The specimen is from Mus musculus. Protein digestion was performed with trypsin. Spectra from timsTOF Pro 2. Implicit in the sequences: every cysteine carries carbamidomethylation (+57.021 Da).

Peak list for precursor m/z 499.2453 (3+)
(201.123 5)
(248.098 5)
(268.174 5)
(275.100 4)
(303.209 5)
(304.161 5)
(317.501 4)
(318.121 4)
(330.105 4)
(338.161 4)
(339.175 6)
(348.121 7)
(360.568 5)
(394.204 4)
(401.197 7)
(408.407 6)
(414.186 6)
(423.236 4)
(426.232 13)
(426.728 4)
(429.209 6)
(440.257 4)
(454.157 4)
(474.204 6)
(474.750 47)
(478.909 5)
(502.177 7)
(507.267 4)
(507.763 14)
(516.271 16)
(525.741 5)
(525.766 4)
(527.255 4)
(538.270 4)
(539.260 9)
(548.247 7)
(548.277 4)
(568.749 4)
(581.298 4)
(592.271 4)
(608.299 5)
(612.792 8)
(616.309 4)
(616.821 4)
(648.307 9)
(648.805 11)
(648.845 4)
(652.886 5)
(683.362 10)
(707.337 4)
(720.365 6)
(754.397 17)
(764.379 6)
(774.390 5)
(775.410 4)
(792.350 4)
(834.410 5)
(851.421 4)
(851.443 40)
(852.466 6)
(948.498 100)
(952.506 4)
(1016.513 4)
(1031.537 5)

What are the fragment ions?
mz,ion
303.21,y2 +KR
683.36,y5 +QDH
754.40,y6 +A
851.44,y7 +P
426.23,y7^2
948.50,y8 +P
474.75,y8^2
548.28,y9^2 +M(ox)
612.79,y10^2 +E
648.31,y11^2 +A
201.12,b2 +TV
401.20,b4 +AE
548.25,b5 +M(ox)
538.27,y4-17
834.41,y7-17
1031.54,y9-64
516.27,y9-64^2
539.26,y9-18^2
616.31,y11-64^2
348.12,internal-AEM(ox)
394.20,internal-PPAQ
648.81,y11^2+i

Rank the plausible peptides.
TVAEM(ox)PPAQDHKR
Confidence: 99%

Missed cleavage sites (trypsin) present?
missed=1; after K12.

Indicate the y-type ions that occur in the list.
y2, y5, y6, y7, y8, y9, y10 and y11.

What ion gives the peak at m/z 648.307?
The ion y11^2 accounts for m/z 648.307: the last 11 residues (AEMPPAQDHKR), charge 2+.

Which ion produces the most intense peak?
The ion at m/z 948.498 is y8, corresponding to the last 8 residues (PPAQDHKR), charge 1+.